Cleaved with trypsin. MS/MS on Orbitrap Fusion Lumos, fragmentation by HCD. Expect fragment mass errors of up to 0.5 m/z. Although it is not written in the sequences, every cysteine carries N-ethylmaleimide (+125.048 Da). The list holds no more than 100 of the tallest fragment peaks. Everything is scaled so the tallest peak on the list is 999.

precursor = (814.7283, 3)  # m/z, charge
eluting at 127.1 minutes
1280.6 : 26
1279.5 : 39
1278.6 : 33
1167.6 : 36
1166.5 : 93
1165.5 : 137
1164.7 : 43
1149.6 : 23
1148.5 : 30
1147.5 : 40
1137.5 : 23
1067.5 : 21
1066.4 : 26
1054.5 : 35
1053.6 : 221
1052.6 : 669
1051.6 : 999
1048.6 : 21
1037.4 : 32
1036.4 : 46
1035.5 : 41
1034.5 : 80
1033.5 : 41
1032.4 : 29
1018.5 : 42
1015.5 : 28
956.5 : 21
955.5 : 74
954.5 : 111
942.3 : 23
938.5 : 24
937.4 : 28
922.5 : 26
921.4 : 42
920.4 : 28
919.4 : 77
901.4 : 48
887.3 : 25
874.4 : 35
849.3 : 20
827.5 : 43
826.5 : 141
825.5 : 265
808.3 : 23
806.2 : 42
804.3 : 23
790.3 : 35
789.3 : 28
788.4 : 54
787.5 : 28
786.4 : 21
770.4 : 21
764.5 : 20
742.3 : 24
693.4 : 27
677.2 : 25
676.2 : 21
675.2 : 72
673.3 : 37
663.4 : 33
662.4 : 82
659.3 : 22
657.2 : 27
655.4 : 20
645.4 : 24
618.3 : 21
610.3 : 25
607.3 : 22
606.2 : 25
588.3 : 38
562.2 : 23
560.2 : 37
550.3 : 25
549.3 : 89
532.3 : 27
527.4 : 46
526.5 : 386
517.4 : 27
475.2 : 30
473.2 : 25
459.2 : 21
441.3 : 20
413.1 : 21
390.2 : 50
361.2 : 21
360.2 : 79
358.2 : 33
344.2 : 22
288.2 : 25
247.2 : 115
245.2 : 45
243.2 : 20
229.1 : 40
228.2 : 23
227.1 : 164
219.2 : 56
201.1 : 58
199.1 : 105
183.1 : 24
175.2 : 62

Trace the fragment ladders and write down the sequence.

The 3+ precursor ion, m/z 814.7283, has neutral mass 2441.163 Da.

The y series is read from the C-terminus and starts from water plus a proton (19.018):
y1 175.2: +156.2 = R
y2 288.2: +113.0 = L/I
y4 549.3: +261.1 = a gap that may be F + N, or M(+15.99) + N (this step gives no order)
y5 662.4: +113.1 = L/I
y6 825.5: +163.1 = Y
y7 954.5: +129.0 = E
y8 1051.6: +97.1 = P
y9 1164.7: +113.1 = L/I
Gap between the last y ion and the whole peptide (MH+): 1277.5 = a gap, not read here

b series, reading in from the N-terminus, initial value a proton (1.007):
b2 247.2: +246.2 = a gap that may be D + M, or F + V, or M(+15.99) + V (this step gives no order)
b3 360.2: +113.0 = L/I
b 693.4: +333.2 = a gap that may be F + W, or M(+15.99) + W (this step gives no order)
b 921.4: +228.0 = C(+125.05)
b 1036.4: +115.0 = D
b 1165.5: +129.1 = E
b 1278.6: +113.1 = L/I

From these steps alone: <246.2>L<333.2>CDELLPEYL<261.1>LR. L = Leu or Ile.

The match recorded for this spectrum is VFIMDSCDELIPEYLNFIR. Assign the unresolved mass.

246.2 = VF (calculated 246.137)
333.2 = MDS (calculated 333.099)
261.1 = NF (calculated 261.111)
Peptide mass: 2441.165 Da (calculated).

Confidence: 0.99
Peaks accounted for: 175.2 (y1), 219.2 (a2), 247.2 (b2), 288.2 (y2), 360.2 (b3), 361.2 (b3+i), 526.5 (y8²⁺), 532.3 (y4-NH3), 549.3 (y4), 550.3 (y4+i), 645.4 (y5-NH3), 662.4 (y5), 663.4 (y5+i), 693.4 (b6), 825.5 (y6), 826.5 (y6+i), 921.4 (b7), 922.5 (b7+i), 954.5 (y7), 955.5 (y7+i), 1018.5 (b8-H2O), 1036.4 (b8), 1037.4 (b8+i), 1051.6 (y8), 1052.6 (y8+i), 1164.7 (y9), 1165.5 (b9), 1166.5 (b9+i), 1278.6 (b10)